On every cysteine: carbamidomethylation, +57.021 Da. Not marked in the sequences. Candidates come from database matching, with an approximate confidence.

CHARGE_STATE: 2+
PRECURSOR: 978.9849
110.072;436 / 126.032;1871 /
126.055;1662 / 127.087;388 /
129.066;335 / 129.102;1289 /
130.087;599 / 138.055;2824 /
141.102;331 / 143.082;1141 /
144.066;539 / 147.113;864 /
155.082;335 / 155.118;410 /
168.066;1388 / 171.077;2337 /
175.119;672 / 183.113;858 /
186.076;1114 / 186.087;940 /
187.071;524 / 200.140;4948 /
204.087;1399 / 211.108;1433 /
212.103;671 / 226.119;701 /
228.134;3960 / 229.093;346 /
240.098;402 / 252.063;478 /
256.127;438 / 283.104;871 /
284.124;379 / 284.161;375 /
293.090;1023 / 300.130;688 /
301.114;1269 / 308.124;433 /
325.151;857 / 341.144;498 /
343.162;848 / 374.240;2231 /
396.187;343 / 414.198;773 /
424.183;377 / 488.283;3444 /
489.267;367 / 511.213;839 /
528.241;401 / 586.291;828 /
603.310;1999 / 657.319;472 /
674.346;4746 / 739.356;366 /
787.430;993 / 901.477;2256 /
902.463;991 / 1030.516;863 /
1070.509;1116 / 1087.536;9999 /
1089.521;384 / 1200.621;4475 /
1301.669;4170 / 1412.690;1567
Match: NLN(deam)GQQTLGENIADNGGIK
Certainty: 98%
Runners-up: none found
PTMs: deamidation on N3
Theoretical neutral mass: 1955.9548 Da
Matched intensity: 67%
Bonds covered: 14 of 18
Neutral mass: 1955.955 Da
Peaks accounted for: y1-H2O = 129.102; y1-NH3 = 130.087; y1 = 147.113; internal GQ = 186.087; internal GE = 187.071; a2 = 200.140; b2-NH3 = 211.108; b2 = 228.134; internal NGG = 229.093; internal N(deam)GQ = 301.114; b3-H2O = 325.151; b3 = 343.162; y4 = 374.240; internal LN(deam)GQ = 414.198; y5 = 488.283; b5-NH3 = 511.213; b5 = 528.241; y6 = 603.310; y7-NH3 = 657.319; y7 = 674.346; y8 = 787.430; y9 = 901.477; y10 = 1030.516; y11-NH3 = 1070.509; y11 = 1087.536; y12 = 1200.621; y13 = 1301.669; y14-NH3 = 1412.690

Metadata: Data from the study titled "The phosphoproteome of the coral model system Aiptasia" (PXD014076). Sampled organism(s): Exaiptasia diaphana. The sample: material: whole anemones; extract: TiO2 phosphopeptide enrichment after high pH fractionation. Peptides were generated by digestion with trypsin. Fragments with a clear isotope pattern were recalculated as singly charged ions.